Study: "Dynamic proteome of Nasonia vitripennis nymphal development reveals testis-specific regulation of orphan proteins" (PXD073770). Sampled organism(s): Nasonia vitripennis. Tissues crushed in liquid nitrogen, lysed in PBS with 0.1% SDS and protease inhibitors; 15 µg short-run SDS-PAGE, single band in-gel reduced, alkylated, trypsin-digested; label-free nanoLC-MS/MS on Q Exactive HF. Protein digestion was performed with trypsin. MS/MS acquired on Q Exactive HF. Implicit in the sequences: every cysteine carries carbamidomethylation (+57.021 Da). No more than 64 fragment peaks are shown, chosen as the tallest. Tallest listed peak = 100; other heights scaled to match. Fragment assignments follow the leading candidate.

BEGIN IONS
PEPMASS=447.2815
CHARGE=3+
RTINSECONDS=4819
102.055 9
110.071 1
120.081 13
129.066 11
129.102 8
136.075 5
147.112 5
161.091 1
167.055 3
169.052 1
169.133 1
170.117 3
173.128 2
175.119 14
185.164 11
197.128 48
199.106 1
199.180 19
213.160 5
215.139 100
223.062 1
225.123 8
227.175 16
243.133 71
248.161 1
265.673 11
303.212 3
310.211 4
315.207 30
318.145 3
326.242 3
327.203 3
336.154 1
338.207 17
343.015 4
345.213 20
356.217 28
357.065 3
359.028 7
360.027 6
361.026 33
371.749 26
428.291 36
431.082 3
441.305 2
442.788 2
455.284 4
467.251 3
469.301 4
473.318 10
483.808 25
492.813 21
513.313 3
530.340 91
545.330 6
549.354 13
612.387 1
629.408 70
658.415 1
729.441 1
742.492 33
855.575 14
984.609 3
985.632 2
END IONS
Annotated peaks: 102.055 a_1, 175.119 y_1, 185.164 internal LV-28, 199.180 internal IL-28, 213.160 internal LV, 215.139 a_2, 225.123 b_2-18, 227.175 internal IL, 243.133 b_2, 265.673 y_5^2, 303.212 y_2, 315.207 y_6^2, 326.242 internal LLV, 327.203 internal LVGG, 338.207 b_3-18, 356.217 b_3, 371.749 y_7^2, 428.291 y_8^2, 455.284 internal ELLV, 467.251 b_4-18, 469.301 internal ILEL, 473.318 y_4, 483.808 y_9-18^2, 492.813 y_9^2, 513.313 y_5-17, 530.340 y_5, 549.354 y_10^2, 612.387 y_6-17, 629.408 y_6, 742.492 y_7, 855.575 y_8, 984.609 y_9
Shortlist:
1) EILELLVGGLKR [99%]
Intensity explained: 77%
Backbone bonds with an ion: 9 of 11
Protein: glutamine--fructose-6-phosphate transaminase (isomerizing) (100122547, A0A7M7IND0)
Position in protein: 18-29
Taxon: Nasonia vitripennis
Residues the ladder does not order: E1-I2, G9-L10